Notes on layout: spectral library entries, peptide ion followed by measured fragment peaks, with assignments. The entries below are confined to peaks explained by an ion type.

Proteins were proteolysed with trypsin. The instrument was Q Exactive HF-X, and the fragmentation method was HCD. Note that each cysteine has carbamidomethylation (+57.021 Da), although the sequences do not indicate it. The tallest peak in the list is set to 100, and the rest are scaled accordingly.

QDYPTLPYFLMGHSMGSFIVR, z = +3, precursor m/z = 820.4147
101.07 13 a1
110.07 9 immonium H
120.08 20 immonium F
136.08 54 immonium Y
171.12 13 int PT-28
175.12 15 y1
181.10 26 int PT-18
197.13 8 int TL-18
199.11 17 int PT
215.14 10 int TL
216.10 10 a2
226.08 25 b2-18
227.07 16 b2-17
244.10 65 b2
261.13 9 int YP
294.19 15 int PTL-18
312.20 9 int PTL
389.15 17 b3-18
390.14 7 b3-17
407.16 39 b3
517.27 8 y9^2
521.28 11 int LPYF
678.40 10 y6
700.33 8 b6-18
741.38 11 y13^2
809.44 13 y7
814.41 22 precursor-18^3
871.44 100 y15^2
896.48 22 y8
927.99 23 y16^2
978.51 15 y17^2
1027.04 47 y18^2
1033.53 11 y9
1090.56 33 y10
1099.57 12 y19-18^2
1221.61 21 y11
1334.68 10 y12
1481.76 7 y13
Confidence: very strong, 99%

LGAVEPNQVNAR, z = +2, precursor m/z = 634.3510
143.12 9 a2
171.12 23 b2
175.12 4 y1
200.14 6 int QV-28
228.14 18 int QV
229.12 8 int VE
242.15 36 b3
300.16 4 int AVE
313.23 19 a4
326.18 3 int VEP
341.22 8 b4
357.18 20 int GAVE
360.20 7 y3
391.20 7 y7-17^2
399.72 20 y7^2
442.27 6 a5
459.27 5 y4
470.27 5 b5
701.38 4 y6
781.41 3 y7-17
798.43 100 y7
909.47 5 y8-18
927.48 38 y8
1026.55 8 y9
1154.61 3 y11
Confidence: very strong, 99%

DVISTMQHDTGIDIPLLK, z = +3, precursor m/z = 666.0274
110.07 4 immonium H
129.10 8 y1-18
130.09 4 y1-17
147.12 9 y1
173.13 5 int IS-28
183.15 4 int IP-28
187.11 100 a2
201.13 9 int IS
211.15 8 int IP
215.11 46 b2
227.18 4 int LL
260.20 10 y2
324.23 5 int IPL
328.19 7 b3
399.23 6 int GIDI
470.34 36 y4
583.42 16 y5
611.35 8 y11^2
698.46 7 y6
740.91 7 y13^2
791.43 12 y14^2
825.95 5 y15-18^2
826.44 5 y15-17^2
834.95 35 y15^2
868.56 5 y8
891.49 22 y16^2
969.62 6 y9
1221.70 7 y11
Confidence: very strong, 99%